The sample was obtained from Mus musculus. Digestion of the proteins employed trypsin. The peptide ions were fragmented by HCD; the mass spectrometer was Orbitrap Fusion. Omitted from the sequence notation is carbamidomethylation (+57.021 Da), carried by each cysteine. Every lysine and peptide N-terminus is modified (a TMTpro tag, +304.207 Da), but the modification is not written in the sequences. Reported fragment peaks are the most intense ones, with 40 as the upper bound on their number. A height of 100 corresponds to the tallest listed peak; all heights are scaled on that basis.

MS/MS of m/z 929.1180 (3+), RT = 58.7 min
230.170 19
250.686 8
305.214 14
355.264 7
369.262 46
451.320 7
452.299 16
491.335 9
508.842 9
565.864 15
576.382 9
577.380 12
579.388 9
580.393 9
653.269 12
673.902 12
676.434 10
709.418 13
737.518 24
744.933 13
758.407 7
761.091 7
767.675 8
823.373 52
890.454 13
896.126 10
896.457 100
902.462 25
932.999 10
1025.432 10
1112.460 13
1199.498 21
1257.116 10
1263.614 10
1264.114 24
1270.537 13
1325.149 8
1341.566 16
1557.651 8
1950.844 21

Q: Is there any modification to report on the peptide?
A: Yes. Modification(s): phosphorylation on S3.

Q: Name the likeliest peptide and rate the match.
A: KPS[Phospho]LNSEAASSSDGLSCGSSR (confidence 99%)

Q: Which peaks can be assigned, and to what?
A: y6 (653.269); y8 (823.373); y10 (1025.432); y11 (1112.460); y12 (1199.498); y13 (1270.537); y14 (1341.566); y16 (1557.651); b1 (737.518); b1^2 (369.262); b8^2 (758.407); y20-98 (1950.844); b3-98^2 (452.299); b4-98^2 (508.842); b5-98^2 (565.864); b7-98^2 (673.902); b8-98^2 (709.418); b9-98^2 (744.933); b13-98^2 (932.999); b20-98^2 (1257.116); precursor-98^3 (896.457); cleaved tag (305.214)

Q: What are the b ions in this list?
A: b1 and b8.

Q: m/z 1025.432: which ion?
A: Ion: y10. m/z: 1025.432. Corresponds to the last 10 residues (SDGLSCGSSR), charge 1+.

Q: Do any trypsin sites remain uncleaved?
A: No, none.

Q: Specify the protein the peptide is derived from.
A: Inactive tyrosine-protein kinase PRAG1 (Prag1, Q571I4), residues 308 to 328.